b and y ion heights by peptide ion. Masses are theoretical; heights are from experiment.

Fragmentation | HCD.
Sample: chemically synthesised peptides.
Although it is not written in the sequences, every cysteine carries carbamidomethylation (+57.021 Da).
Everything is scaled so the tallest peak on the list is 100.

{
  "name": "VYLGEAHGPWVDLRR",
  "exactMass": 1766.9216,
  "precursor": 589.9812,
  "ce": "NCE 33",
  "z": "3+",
  "m_z": [175.119, 222.656, 263.139, 376.223, 444.304, 471.269, 499.780, 559.331, 568.310, 603.828, 668.349, 696.860, 753.402, 770.383, 827.405, 834.934, 941.532, 998.553],
  "y": [19, 12, 34, 1, 11, 2, 15, 3, 14, 24, 9, 85, 100, 2, 3, 28, 1, 3],
  "ion": ["y1", "y3(2+)", "b2", "b3", "y3", "y7(2+)", "y8(2+)", "y4", "y9(2+)", "y10(2+)", "y11(2+)", "y12(2+)", "y13(2+)", "b7", "b8", "y14(2+)", "y7", "y8"]
}

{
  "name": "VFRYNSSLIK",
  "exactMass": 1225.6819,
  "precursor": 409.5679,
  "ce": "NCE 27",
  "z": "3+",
  "m_z": [147.113, 260.197, 373.281, 460.313, 490.780, 547.345, 564.314, 566.309, 680.352, 967.500],
  "y": [14, 8, 3, 5, 18, 4, 100, 1, 2, 1],
  "ion": ["y1", "y2", "y3", "y4", "y8(2+)", "y5", "y9(2+)", "b4", "b5", "b8"]
}

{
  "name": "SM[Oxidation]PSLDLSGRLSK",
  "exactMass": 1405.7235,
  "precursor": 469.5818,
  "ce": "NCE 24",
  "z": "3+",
  "m_z": [235.075, 380.737, 494.793, 538.309, 560.352, 586.835, 647.383, 760.468, 875.495, 988.579, 1075.611],
  "y": [14, 1, 2, 3, 2, 100, 3, 2, 2, 2, 1],
  "ion": ["b2", "y7(2+)", "y9(2+)", "y10(2+)", "y5", "y11(2+)", "y6", "y7", "y8", "y9", "y10"]
}

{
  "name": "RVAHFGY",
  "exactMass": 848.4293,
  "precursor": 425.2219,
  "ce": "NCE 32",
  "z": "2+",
  "m_z": [182.081, 232.640, 239.103, 256.177, 306.174, 327.214, 334.685, 386.171, 464.273, 523.230, 611.341, 668.363],
  "y": [11, 28, 13, 2, 7, 25, 12, 2, 100, 1, 3, 3],
  "ion": ["y1", "b4(2+)", "y2", "b2", "b5(2+)", "b3", "b6(2+)", "y3", "b4", "y4", "b5", "b6"]
}

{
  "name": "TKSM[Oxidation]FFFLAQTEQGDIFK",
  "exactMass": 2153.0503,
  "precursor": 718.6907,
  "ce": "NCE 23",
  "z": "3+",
  "m_z": [147.113, 230.150, 294.181, 354.190, 407.265, 418.711, 453.215, 464.217, 469.235, 509.757, 522.292, 533.264, 545.276, 568.783, 579.314, 609.305, 611.286, 625.325, 659.829, 698.859, 707.372, 724.350, 758.354, 788.379, 836.415, 874.403, 905.423, 930.945, 937.463, 1004.480, 1018.507, 1065.521, 1089.544, 1136.558, 1217.602, 1249.642],
  "y": [14, 11, 24, 3, 10, 4, 11, 4, 21, 35, 6, 31, 28, 15, 36, 18, 8, 7, 26, 6, 76, 10, 18, 6, 58, 7, 46, 4, 100, 3, 39, 42, 29, 24, 10, 4],
  "ion": ["y1", "b2", "y2", "y6(2+)", "y3", "y7(2+)", "b7(2+)", "b4", "y8(2+)", "b8(2+)", "y4", "y9(2+)", "b9(2+)", "y10(2+)", "y5", "b10(2+)", "b5", "y11(2+)", "b11(2+)", "y12(2+)", "y6", "b12(2+)", "b6", "b13(2+)", "y7", "b15(2+)", "b7", "b16(2+)", "y8", "b17(2+)", "b8", "y9", "b9", "y10", "b10", "y11"]
}

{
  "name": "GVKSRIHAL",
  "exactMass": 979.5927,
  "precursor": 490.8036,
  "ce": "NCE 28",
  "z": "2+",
  "m_z": [132.102, 157.097, 203.139, 340.198, 372.224, 389.738, 412.759, 425.256, 453.282, 462.293, 528.325, 609.383, 641.409, 696.415, 778.468, 824.510, 849.505],
  "y": [3, 9, 16, 12, 2, 78, 71, 100, 3, 8, 8, 5, 13, 53, 23, 42, 2],
  "ion": ["y1", "b2", "y2", "y3", "b4", "b7(2+)", "y7(2+)", "b8(2+)", "y4", "y8(2+)", "b5", "y5", "b6", "y6", "b7", "y7", "b8"]
}

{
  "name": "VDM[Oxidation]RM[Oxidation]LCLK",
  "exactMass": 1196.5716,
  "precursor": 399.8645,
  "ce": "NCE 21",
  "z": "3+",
  "m_z": [147.113, 215.103, 418.728, 420.228, 492.245, 549.759],
  "y": [2, 4, 2, 2, 27, 100],
  "ion": ["y1", "b2", "y6(2+)", "y3", "y7(2+)", "y8(2+)"]
}

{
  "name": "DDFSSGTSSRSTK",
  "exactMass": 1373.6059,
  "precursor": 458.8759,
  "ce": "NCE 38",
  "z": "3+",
  "m_z": [147.113, 231.061, 248.160, 333.182, 335.193, 383.706, 412.217, 455.733, 491.294, 499.249, 578.326, 665.358, 766.405, 823.427, 910.459, 997.491],
  "y": [32, 52, 3, 12, 6, 14, 37, 36, 5, 33, 36, 100, 38, 77, 42, 28],
  "ion": ["y1", "b2", "y2", "y6(2+)", "y3", "y7(2+)", "y8(2+)", "y9(2+)", "y4", "y10(2+)", "y5", "y6", "y7", "y8", "y9", "y10"]
}